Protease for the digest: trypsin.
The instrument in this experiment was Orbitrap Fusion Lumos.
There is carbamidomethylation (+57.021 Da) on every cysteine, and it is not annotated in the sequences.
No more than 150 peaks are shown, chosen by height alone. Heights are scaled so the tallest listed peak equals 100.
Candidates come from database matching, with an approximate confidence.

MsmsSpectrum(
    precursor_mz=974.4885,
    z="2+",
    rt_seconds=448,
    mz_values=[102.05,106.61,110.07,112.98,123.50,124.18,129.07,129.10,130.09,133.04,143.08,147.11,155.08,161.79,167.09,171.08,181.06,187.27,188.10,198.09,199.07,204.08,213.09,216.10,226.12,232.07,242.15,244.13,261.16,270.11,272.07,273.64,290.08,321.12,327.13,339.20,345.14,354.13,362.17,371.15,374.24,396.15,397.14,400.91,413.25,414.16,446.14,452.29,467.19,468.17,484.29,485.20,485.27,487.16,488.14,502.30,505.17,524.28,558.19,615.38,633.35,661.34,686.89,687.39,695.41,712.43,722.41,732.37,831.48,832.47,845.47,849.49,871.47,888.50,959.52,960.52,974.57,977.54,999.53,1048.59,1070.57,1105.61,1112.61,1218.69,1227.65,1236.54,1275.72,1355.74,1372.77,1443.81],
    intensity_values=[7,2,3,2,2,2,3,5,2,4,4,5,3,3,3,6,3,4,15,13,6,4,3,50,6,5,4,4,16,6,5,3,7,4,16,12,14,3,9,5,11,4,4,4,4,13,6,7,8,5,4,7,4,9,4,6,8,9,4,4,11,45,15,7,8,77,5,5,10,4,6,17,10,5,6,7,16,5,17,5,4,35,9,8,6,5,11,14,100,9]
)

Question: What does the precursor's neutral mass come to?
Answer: 1946.962 Da. Working: subtract the proton mass 1.00728 from the m/z, then multiply by 2.

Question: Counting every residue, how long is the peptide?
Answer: Peptide length = 18 residues.

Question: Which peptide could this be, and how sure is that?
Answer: NTECAPGLGAQHPLQLNK, almost certain

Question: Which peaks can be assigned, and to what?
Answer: 102.05 [immonium E], 110.07 [immonium H], 129.07 [int(GA)], 129.10 [y1-18], 130.09 [y1-17], 133.04 [immonium C(cam)], 147.11 [y1], 155.08 [int(PG)], 188.10 [a2], 198.09 [b2-18], 199.07 [b2-17], 204.08 [int(CA-28)], 216.10 [b2], 226.12 [int(APG)], 232.07 [int(CA)], 242.15 [int(LQ)], 244.13 [y2-17], 261.16 [y2], 272.07 [int(EC-18)], 290.08 [int(EC)], 327.13 [b3-18], 339.20 [int(PLQ)], 345.14 [b3], 374.24 [y3], 452.29 [int(PLQL)], 484.29 [y4-18], 485.27 [y4-17], 487.16 [b4-18], 488.14 [b4-17], 502.30 [y4], 505.17 [b4], 524.28 [int(PGLGAQ)], 558.19 [b5-18], 615.38 [y5], 686.89 [y13^2], 695.41 [y6-17], 712.43 [y6], 722.41 [y14^2], 832.47 [y7-17], 849.49 [y7], 960.52 [y8-17], 977.54 [y8], 1048.59 [y9], 1105.61 [y10], 1218.69 [y11], 1236.54 [b12], 1275.72 [y12], 1355.74 [y13-17], 1372.77 [y13], 1443.81 [y14]

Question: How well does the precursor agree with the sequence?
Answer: The error is -0.4 ppm, given a calculated m/z of 974.4889.